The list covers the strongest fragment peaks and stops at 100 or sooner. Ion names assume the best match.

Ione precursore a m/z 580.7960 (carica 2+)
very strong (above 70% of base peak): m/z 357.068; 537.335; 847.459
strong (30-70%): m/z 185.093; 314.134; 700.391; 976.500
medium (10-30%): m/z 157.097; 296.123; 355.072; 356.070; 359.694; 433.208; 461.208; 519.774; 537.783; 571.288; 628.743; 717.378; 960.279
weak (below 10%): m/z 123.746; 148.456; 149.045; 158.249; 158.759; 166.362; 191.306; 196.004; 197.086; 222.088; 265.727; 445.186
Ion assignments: 537.335 y4, 700.391 y5, 847.459 y6, 976.500 y7, 185.093 b2, 314.134 b3, 461.208 b4, 296.123 b3-H2O, 157.097 a2, 433.208 a4
Peptide call: SPEFYPHRK
Confidence in the match: near certain, 99%
Molecular formula: C54H77N15O14
Calculated mass: 1159.5774 Da
Mass error: +0.0 ppm
Backbone bonds with an ion: 4 of 8
Neutral mass: 1159.577 Da

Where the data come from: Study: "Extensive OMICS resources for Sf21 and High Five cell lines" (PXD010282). Species in the dataset: Spodoptera frugiperda and Trichoplusia ni. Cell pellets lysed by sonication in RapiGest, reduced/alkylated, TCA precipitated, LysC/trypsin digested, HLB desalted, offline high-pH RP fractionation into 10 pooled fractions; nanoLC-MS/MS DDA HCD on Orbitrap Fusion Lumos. The protein sample was treated with trypsin for digestion. Processing: isotope clusters collapsed and converted to charge 1; other peaks left as measured.